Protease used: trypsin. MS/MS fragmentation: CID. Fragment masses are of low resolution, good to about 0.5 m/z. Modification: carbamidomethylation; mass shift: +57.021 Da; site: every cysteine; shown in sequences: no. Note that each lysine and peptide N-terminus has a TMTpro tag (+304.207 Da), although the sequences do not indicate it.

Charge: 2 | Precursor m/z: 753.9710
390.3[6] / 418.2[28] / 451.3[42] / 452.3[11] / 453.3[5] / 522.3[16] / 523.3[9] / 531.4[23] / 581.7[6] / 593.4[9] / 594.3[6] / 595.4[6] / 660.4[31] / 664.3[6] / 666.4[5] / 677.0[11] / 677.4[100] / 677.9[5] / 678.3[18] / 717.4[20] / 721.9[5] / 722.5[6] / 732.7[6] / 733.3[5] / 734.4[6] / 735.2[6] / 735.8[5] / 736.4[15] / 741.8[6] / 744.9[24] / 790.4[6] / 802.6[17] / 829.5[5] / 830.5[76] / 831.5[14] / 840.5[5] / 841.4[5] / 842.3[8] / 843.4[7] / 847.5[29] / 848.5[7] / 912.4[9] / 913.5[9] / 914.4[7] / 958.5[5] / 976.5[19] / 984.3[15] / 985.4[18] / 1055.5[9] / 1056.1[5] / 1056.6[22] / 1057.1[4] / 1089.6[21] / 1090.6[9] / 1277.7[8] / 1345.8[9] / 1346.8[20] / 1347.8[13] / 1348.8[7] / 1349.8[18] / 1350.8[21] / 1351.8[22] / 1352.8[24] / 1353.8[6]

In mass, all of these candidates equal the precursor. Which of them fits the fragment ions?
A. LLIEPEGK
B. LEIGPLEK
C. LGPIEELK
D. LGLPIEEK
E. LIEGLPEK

The peptide is LIEGLPEK (E). Count the b and y ions that match: 7 for A, 8 for B, 4 for C, 4 for D and 12 for E.

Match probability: 99%
Peaks accounted for:
a1 390.3
b1 418.2
y1 451.3
y1 isotope 452.3
b2 531.4
b3 660.4
y3 677.4
b4 717.4
prec-H2O++ 744.9
y4 790.4
y5-H2O 829.5
b5 830.5
b5 isotope 831.5
y5 847.5
y5 isotope 848.5
y6-H2O 958.5
y6 976.5
b7 1056.6
y7 1089.6
y7 isotope 1090.6